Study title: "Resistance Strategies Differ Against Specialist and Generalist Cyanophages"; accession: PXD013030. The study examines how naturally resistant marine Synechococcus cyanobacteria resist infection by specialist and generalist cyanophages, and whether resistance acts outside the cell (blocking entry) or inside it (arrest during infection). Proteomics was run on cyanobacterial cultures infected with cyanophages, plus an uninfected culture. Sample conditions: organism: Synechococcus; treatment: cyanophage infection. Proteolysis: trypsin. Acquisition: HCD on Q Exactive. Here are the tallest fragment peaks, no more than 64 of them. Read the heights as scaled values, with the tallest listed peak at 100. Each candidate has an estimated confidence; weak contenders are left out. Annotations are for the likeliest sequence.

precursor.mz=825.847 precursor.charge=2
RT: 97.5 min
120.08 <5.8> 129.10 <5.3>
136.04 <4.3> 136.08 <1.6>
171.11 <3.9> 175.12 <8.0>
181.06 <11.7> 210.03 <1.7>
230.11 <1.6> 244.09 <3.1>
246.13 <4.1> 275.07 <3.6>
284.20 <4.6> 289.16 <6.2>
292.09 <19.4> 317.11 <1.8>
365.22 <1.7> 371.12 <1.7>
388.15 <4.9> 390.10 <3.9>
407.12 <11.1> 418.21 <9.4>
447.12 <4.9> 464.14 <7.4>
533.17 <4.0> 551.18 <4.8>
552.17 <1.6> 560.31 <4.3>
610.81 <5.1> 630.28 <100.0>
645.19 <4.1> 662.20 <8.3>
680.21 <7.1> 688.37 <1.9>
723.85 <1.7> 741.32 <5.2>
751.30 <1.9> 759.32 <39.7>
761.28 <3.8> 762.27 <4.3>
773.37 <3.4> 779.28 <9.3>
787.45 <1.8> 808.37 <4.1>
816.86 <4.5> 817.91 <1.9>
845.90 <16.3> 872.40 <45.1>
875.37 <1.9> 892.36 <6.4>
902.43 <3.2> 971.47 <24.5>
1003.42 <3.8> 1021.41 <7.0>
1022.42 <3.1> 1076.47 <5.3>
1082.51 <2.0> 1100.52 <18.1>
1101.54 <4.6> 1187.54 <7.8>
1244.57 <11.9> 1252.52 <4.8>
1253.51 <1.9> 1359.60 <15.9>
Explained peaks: 136.04: a1, 175.12: y1, 244.09: int. QD, 275.07: b2-NH3, 289.16: y2, 292.09: b2, 388.15: int. QDGS, 390.10: b3-NH3, 407.12: b3, 418.21: y3, 447.12: b4-NH3, 464.14: b4, 533.17: b5-H2O, 551.18: b5, 630.28: y5, 662.20: b6-H2O, 680.21: b6, 741.32: y6-H2O, 759.32: y6, 761.28: b7-H2O, 779.28: b7, 872.40: y7, 892.36: b8, 971.47: y8, 1021.41: b9, 1082.51: y9-H2O, 1100.52: y9, 1187.54: y10, 1244.57: y11, 1359.60: y12
Best match: M(diox)QDGSEVLEPDENR
Conf.: 85%
Competing matches: something else - 15%
Monoisotopic mass: 1649.6839 Da | Neutral mass: 1649.679 Da